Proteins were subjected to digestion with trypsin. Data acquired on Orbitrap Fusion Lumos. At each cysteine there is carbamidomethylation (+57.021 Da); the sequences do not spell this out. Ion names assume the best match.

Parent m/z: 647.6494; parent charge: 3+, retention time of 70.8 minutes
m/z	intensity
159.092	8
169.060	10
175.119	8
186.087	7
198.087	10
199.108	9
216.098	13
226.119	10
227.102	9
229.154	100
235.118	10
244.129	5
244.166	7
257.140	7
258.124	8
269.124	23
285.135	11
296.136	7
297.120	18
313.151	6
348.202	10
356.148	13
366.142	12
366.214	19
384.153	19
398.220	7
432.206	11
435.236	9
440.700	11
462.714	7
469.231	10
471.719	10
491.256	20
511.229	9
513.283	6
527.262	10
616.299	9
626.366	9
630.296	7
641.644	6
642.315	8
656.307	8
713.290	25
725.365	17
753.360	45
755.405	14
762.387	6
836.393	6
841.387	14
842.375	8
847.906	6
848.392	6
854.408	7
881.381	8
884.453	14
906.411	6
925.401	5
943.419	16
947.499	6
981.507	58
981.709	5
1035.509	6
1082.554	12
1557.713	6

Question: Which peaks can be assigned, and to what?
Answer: 229.154 -> y2, 366.214 -> y3, 513.283 -> y4, 626.366 -> y5, 755.405 -> y6, 884.453 -> y7, 981.507 -> y8, 491.256 -> y8(2+), 1082.554 -> y9, 186.087 -> b2, 348.202 -> y3-18, 169.060 -> b2-17, 296.136 -> b4-18, 297.120 -> b4-17, 384.153 -> b5-17, 511.229 -> b6-18, 713.290 -> b8-18, 841.387 -> b9-18, 943.419 -> b10-17, 471.719 -> b10-18(2+), 1557.713 -> b15-18, 848.392 -> b16-17(2+), 641.644 -> prec-18(3+), 198.087 -> internal SQ-18, 199.108 -> internal TP, 216.098 -> internal SQ, 227.102 -> internal PE, 235.118 -> internal HP, 244.129 -> internal DK, 257.140 -> internal FH-28, 285.135 -> internal FH, 356.148 -> internal PEE, 398.220 -> internal LFH, 432.206 -> internal SDKT, 469.231 -> internal PEEL, 527.262 -> internal ELFH, 616.299 -> internal PEELF, 753.360 -> internal PEELFH

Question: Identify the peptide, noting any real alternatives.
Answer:
- QGGASQSDKTPEELFHPL (0.99)

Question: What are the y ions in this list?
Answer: y2, y3, y4, y5, y6, y7, y8 and y9.